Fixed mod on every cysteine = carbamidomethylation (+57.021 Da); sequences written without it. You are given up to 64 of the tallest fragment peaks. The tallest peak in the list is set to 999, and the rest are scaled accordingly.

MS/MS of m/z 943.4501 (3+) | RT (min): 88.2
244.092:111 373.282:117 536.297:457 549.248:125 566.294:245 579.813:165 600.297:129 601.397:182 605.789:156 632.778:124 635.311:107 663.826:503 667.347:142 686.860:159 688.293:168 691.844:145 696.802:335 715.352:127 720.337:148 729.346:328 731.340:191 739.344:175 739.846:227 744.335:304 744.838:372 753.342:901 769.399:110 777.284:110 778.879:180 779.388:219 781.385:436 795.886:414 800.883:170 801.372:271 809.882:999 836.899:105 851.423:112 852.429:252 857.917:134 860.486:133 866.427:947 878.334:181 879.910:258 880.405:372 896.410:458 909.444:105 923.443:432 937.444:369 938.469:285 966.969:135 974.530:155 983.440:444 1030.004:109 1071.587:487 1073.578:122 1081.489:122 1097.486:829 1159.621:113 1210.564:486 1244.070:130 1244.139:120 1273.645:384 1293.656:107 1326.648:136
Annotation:
566.29	y4
667.35	y5
781.39	y6
896.41	y7
983.44	y8
1097.49	y9
549.25	y9++
1210.56	y10
605.79	y10++
769.40	y13++
696.80	b11++
753.34	b12++
809.88	b13++
866.43	b14++
923.44	b15++
966.97	b16++
1081.49	b18++
688.29	b11-NH3++
744.34	b12-H2O++
744.84	b12-NH3++
800.88	b13-H2O++
801.37	b13-NH3++
857.92	b14-NH3++
937.44	prec-H2O+++
Candidate sequences: {"CKDDELTH[Oxidation]LYTLILNSDNTYEVR": "35%"}
Neutral mass: 2827.328 Da

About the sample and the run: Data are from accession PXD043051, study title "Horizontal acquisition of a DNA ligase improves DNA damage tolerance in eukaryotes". The sample analysed here came from Adineta vaga. Sample conditions: material: whole animal soluble protein extract. Enzymatic digestion was performed using trypsin. Spectrometer: timsTOF Pro.